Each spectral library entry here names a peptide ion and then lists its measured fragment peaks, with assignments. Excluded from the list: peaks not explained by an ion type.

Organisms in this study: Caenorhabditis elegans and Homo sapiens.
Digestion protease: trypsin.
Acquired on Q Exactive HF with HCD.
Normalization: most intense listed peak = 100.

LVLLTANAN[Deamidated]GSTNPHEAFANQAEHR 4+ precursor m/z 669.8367
185.17 83 a2
186.09 27 internal-AN
199.18 34 internal-LL-CO
213.16 100 b2
215.14 22 internal-LT
227.17 20 internal-LL
312.18 29 y2
326.24 45 b3
512.26 17 y4
655.31 19 y11++
703.83 41 y12++
825.41 24 y7
883.41 56 y16++
940.92 40 y17++
972.46 16 y8
976.44 28 y18++
1033.45 18 y19++
1043.50 30 y9
1172.53 19 y10
Estimated confidence: 0.98